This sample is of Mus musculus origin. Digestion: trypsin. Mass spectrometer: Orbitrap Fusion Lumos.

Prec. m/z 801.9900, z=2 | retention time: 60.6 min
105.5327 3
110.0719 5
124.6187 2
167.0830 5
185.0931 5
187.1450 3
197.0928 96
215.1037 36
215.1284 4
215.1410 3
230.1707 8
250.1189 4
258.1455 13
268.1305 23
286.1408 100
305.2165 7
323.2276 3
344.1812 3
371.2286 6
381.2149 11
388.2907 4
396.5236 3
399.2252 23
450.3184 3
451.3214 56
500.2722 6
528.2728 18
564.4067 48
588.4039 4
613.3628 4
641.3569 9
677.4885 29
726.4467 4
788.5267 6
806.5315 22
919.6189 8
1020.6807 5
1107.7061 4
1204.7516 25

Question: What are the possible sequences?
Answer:
* (ac)-TAALPSTLELLK(tmtpro), very strong, 99%

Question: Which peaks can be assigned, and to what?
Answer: {"b3": 286.1408, "b2-H2O": 197.0928, "y1": 451.3214, "y2": 564.4067, "b2": 215.1037, "y3": 677.4885, "y8": 1204.7516, "b4": 399.2252, "b3-H2O": 268.1305, "y4": 806.5315, "a3": 258.1455, "b4-H2O": 381.2149, "int. PSTLEL": 641.3569, "y5": 919.6189, "whole tag": 305.2165, "a4": 371.2286, "y4-H2O": 788.5267, "int. PS-H2O": 167.0830, "int. PS": 185.0931, "y7": 1107.7061, "int. TL": 215.1410, "int. TLE": 344.1812, "int. TL-CO": 187.1450}

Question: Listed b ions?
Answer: b2, b3 and b4.

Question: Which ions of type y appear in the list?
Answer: y1, y2, y3, y4, y5, y7 and y8.

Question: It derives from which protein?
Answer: Ufm1-specific protease 1 (Ufsp1, Q9CZP0), residues 2 to 13.

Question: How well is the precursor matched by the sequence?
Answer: The m/z should be 801.9855 in theory, so the error is +5.6 ppm.